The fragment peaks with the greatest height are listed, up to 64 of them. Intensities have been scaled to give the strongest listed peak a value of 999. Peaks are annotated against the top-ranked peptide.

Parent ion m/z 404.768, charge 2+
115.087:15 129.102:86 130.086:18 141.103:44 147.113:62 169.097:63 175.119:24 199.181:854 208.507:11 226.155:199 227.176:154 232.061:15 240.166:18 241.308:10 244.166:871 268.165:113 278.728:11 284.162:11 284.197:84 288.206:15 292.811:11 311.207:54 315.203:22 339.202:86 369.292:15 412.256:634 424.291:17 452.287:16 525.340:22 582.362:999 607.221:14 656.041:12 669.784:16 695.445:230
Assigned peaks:
y1-H2O	129.10
y1-NH3	130.09
internal PA-CO	141.10
y1	147.11
internal PA	169.10
a2	199.18
y2-H2O	226.16
b2	227.18
y2	244.17
internal GLP	268.17
b3	284.20
y3	315.20
internal GLPA	339.20
y4	412.26
y5	525.34
y6	582.36
y7	695.45
Rank 1: LLGLPAPK (near certain)
Modified residues: none
Calculated monoisotopic mass: 807.5218 Da
Explained intensity: 94%
Protein: Cell division cycle 5-like protein (CDC5L, Q99459)
Neutral mass: 807.521 Da

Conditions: Taxon: Homo sapiens. Ion dissociation was performed by HCD.